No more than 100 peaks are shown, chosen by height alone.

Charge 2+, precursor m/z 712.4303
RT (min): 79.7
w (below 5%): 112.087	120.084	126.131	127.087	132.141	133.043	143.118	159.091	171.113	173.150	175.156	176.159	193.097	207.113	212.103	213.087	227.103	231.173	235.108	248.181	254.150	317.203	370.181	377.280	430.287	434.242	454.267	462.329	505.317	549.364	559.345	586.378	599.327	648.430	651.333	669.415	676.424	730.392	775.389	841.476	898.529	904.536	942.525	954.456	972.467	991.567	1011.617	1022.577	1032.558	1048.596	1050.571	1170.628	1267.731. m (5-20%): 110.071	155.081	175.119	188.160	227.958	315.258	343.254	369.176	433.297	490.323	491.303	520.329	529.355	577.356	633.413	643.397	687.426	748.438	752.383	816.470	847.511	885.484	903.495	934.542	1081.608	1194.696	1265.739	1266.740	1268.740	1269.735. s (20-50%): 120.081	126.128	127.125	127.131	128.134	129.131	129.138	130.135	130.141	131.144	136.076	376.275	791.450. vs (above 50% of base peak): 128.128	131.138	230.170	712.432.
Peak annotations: 131.138 is tag reporter; 712.432 is precursor++; 230.170 is cleaved tag; 128.128 is tag reporter; 129.131 is tag reporter; 126.128 is tag reporter; 130.141 is tag reporter; 131.144 is tag reporter; 127.131 is tag reporter; 129.138 is tag reporter; 120.081 is imm. F; 127.125 is tag reporter; 130.135 is tag reporter; 128.134 is tag reporter; 791.450 is b5; 376.275 is y1; 343.254 is b1; 633.413 is y4; 315.258 is a1; 520.329 is y3; 1081.608 is y8; 577.356 is b3; 748.438 is y5; 490.323 is b2; 433.297 is y2; 934.542 is y7; 847.511 is y6; 904.536 is b6; 676.424 is b4; 231.173 is cleaved tag isotope; 991.567 is b7; 132.141 is tag reporter isotope; 462.329 is a2; 1048.596 is b8; 648.430 is a4; 559.345 is b3-H2O; 126.131 is tag reporter; 377.280 is y1 isotope; 549.364 is a3
Putative peptide: (+229.16)-LFSVDLSGK(+229.16) (firm, 99%)
Modified residues: a TMT 6/10/11-plex tag on the N-terminus and a TMT 6/10/11-plex tag on K9
Explained intensity: 73%
Cleavages seen: 8 of 8
Order not shown by the fragments: none

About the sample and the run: Organism(s): Drosophila melanogaster. The peptides come from proteins digested with trypsin. The instrument was Orbitrap Fusion, and the fragmentation method was HCD.